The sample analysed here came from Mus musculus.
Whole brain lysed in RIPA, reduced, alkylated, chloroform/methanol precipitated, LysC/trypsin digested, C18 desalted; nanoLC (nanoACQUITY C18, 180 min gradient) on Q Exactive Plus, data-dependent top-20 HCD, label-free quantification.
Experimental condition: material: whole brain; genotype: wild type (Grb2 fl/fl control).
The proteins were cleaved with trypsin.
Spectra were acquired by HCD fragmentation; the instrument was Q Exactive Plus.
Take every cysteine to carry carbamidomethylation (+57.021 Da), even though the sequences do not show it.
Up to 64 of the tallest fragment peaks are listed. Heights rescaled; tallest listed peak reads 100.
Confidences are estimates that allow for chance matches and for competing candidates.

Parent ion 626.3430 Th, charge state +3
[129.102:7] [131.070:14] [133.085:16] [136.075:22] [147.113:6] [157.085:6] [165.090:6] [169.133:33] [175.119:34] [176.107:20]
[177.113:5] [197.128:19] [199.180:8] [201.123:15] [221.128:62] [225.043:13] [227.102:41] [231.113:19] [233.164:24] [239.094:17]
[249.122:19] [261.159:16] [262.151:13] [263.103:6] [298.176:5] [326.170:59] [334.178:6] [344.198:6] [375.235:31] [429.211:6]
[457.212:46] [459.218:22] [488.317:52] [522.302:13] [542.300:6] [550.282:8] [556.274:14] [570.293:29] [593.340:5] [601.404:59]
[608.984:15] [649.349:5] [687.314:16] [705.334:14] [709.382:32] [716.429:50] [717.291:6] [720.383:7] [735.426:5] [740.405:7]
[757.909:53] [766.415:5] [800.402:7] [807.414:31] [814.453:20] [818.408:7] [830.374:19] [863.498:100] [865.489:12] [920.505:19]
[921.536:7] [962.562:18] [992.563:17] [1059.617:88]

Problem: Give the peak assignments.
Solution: 175.119 y1; 262.151 y2; 375.235 y3; 488.317 y4; 601.404 y5; 716.429 y6; 863.498 y7; 962.562 y8; 1059.617 y9; 249.122 b2; 705.334 b6; 818.408 b7; 757.909 y13-NH3++; 231.113 b2-H2O; 457.212 b4-H2O; 556.274 b5-H2O; 687.314 b6-H2O; 800.402 b7-H2O; 221.128 a2; 169.133 int(PV-CO); 197.128 int(PV); 201.123 int(LS); 227.102 int(PE); 263.103 int(FD); 326.170 int(PEV); 344.198 int(VMI); 570.293 int(PEVMI)

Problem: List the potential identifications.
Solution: TFPEVMIPVFDILLSR (prob. 0.90)